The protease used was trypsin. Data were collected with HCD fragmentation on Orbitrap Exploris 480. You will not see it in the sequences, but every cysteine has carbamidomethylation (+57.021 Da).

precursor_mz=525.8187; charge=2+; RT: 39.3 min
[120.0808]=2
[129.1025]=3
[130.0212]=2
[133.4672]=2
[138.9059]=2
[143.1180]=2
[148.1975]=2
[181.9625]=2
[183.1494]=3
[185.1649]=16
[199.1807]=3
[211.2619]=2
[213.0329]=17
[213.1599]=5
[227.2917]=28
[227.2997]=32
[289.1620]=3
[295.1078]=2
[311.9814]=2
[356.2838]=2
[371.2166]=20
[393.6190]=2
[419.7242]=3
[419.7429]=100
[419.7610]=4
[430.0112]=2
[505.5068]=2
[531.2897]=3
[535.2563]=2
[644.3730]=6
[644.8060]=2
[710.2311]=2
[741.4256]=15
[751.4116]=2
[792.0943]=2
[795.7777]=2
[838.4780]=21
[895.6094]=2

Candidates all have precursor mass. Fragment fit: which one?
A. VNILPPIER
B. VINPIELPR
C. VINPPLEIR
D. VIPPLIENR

The answer is VIPPLIENR, option D.

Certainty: 0.99
Fragment assignments: 185.1649 a_2, 213.1599 b_2, 289.1620 y_2, 371.2166 y_6^2+, 419.7429 y_7^2+, 531.2897 y_4, 644.3730 y_5, 741.4256 y_6, 838.4780 y_7